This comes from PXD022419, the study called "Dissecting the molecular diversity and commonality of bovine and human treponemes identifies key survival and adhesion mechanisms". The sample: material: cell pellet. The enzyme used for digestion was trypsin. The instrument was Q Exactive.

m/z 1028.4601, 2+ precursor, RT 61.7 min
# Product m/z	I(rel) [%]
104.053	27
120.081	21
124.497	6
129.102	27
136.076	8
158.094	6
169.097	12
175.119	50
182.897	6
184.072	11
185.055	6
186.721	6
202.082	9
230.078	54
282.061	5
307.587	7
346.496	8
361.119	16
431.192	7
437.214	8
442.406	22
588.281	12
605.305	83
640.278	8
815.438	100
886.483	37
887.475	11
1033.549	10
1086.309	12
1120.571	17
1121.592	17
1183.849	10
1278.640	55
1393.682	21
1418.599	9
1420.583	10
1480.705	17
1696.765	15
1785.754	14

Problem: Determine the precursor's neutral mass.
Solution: That works out to 2054.906 Da: (m/z − 1.00728) × 2.

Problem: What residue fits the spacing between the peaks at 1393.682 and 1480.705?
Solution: Gap 87.023: serine (S), residue mass 87.032.

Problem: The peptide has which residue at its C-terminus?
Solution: Arginine, symbol R.

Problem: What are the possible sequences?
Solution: NDMGSASDGTSFAPLPAFDR
Estimated probability: 99%

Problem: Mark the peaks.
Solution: [(104.05, "immonium M"), (120.08, "immonium F"), (158.09, "y1-NH3"), (169.10, "int(AP)"), (175.12, "y1"), (202.08, "a2"), (230.08, "b2"), (361.12, "b3"), (431.19, "int(PAFD)"), (437.21, "y3"), (588.28, "y5-NH3"), (605.31, "y5"), (815.44, "y7"), (886.48, "y8"), (1033.55, "y9"), (1120.57, "y10"), (1278.64, "y12"), (1393.68, "y13"), (1480.71, "y14")]